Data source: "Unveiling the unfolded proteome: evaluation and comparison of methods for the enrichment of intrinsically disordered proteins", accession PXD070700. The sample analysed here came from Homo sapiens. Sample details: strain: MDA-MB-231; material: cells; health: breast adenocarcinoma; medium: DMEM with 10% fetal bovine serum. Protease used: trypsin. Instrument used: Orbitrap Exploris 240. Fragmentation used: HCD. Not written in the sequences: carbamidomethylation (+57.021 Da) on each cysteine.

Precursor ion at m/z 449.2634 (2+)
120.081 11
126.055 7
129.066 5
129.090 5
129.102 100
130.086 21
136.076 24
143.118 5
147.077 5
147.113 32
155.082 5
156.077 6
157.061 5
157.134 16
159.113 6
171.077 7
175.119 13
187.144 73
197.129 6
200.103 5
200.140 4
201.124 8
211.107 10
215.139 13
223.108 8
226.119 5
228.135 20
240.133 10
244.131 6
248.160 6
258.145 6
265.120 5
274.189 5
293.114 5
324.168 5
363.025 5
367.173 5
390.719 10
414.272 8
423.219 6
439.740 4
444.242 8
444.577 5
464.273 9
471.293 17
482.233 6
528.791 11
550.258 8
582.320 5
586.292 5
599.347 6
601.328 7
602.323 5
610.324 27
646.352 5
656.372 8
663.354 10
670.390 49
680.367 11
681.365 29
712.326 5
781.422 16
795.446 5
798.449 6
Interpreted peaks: y1 147.113 | y4 414.272 | y5 471.293 | y6 599.347 | y7 670.390 | y8 798.449 | b2 228.135 | y1-H2O 129.102 | y1-NH3 130.086 | y6-NH3 582.320 | y8-NH3 781.422 | b2-NH3 211.107 | a2 200.140
Top hit: VQAQGPGLK (secure, 99%)
Modified residues: none | Precursor error: +4.8 ppm | Intensity explained: 38% | Protein match: Filamin-B (FLNB, O75369) | Protein positions: 1331-1339 | Neutral mass: 896.512 Da | Residues whose order the peaks leave open: P6-L8